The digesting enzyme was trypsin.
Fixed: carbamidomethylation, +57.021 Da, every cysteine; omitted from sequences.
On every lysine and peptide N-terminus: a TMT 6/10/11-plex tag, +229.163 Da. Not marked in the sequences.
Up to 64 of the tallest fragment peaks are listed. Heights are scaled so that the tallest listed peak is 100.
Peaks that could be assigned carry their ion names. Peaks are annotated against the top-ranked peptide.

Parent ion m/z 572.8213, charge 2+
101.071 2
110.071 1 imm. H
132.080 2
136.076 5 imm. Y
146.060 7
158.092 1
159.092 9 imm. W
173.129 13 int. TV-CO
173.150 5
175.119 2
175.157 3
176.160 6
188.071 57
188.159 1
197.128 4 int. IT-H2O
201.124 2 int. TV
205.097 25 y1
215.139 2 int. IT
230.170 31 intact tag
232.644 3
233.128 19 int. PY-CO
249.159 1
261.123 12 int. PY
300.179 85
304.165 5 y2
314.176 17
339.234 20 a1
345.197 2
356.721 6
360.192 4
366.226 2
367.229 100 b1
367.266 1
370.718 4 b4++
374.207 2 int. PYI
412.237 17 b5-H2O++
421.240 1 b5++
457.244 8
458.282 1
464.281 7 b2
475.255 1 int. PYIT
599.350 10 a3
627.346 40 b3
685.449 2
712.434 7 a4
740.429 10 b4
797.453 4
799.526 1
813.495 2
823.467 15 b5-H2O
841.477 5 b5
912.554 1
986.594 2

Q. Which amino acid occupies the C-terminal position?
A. Tryptophan (W)

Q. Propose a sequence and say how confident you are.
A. HPYITVW (very strong)

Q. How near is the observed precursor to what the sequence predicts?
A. With a calculated m/z of 572.8213, the error comes to +0.1 ppm.

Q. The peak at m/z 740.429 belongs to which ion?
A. m/z 740.429 = b4; the first 4 residues (HPYI), charge 1+.

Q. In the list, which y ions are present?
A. y1 and y2.

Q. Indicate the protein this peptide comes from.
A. Mitogen-activated protein kinase 9 (MAPK9, P45984), residues 318 to 324.